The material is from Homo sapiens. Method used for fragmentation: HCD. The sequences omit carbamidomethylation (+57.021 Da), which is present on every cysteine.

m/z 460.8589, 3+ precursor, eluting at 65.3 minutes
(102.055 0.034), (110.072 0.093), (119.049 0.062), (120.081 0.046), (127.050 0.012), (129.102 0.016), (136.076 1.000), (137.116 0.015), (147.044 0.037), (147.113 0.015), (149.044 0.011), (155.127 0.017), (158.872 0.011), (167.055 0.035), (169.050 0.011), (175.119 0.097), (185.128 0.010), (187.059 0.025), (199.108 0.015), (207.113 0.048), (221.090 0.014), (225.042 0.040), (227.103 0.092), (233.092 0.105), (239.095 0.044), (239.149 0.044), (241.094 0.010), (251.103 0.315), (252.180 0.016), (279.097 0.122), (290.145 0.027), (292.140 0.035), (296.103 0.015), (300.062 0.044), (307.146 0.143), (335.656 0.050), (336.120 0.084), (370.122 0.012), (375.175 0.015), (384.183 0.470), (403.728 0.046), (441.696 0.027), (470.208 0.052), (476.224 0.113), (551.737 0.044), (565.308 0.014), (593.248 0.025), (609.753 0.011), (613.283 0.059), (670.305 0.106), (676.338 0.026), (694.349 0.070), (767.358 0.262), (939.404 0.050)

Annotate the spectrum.
110.072,H immonium
136.076,Y immonium
175.119,y1
221.090,int YG
251.103,a2
279.097,b2
290.145,y2
292.140,int PGH
307.146,y4++
335.656,y5++
336.120,int DYG
375.175,y6-H2O++
384.183,y6++
441.696,y7++
470.208,y8++
476.224,y3
551.737,y9++
593.248,int PGHWD
613.283,y4
670.305,y5
767.358,y6
939.404,y8

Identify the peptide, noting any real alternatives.
YDYGDPGHWDR
Confidence in the match: near certain, 99%
Competing matches: none

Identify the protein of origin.
Protein transport protein Sec16A (SEC16A, O15027), residues 1264 to 1274.

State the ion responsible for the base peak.
That's Y immonium at m/z 136.076, in other words the immonium ion of tyrosine.

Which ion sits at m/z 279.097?
m/z 279.097 is assigned as b2, that is, the first 2 residues (YD), charge 1+.

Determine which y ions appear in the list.
y1, y2, y3, y4, y5, y6, y7, y8 and y9.